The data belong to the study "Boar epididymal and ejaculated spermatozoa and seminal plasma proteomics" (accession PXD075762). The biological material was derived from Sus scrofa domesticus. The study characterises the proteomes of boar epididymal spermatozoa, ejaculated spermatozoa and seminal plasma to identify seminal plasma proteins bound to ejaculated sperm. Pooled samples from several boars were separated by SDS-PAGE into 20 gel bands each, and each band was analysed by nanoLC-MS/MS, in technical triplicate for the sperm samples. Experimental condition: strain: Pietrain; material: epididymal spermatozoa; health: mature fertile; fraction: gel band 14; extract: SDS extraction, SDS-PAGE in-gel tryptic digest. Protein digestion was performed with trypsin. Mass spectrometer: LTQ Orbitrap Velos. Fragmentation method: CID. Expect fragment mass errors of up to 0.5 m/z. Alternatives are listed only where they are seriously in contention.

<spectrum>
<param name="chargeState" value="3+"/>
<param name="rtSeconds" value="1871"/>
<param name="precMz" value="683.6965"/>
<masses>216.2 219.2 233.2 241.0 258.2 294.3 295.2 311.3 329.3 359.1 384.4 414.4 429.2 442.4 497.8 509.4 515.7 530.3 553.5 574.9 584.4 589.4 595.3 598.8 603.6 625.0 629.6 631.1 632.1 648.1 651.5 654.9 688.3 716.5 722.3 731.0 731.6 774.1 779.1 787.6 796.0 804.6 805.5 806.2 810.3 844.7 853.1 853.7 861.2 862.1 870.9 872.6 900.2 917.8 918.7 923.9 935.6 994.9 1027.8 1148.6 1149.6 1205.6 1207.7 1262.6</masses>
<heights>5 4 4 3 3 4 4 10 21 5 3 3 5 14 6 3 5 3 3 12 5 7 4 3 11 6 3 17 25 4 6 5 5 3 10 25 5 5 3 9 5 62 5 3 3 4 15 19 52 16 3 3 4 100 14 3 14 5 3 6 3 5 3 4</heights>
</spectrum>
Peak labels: 497.8 y(9)++ | 1148.6 y(11) | 574.9 y(11)++ | 1205.6 y(12) | 603.6 y(12)++ | 1262.6 y(13) | 632.1 y(13)++ | 731.0 y(15)++ | 804.6 y(16)++ | 861.2 y(17)++ | 917.8 y(18)++ | 216.2 b(2) | 329.3 b(3) | 442.4 b(4) | 589.4 b(5) | 787.6 b(7) | 844.7 b(8) | 258.2 y(2)-H2O | 311.3 b(3)-H2O | 722.3 y(6) or y(15)-H2O++ | 1149.6 y(11) 13C
Sequence: SKIIFVVGGPGSGKGTQC(cam)EK
Probability: 99%
Modified residues: carbamidomethylation on C18 | Monoisotopic mass: 2048.0725 Da | Precursor mass error: -2.3 ppm | Explained intensity: 62% | Bonds covered: 8 of 19 | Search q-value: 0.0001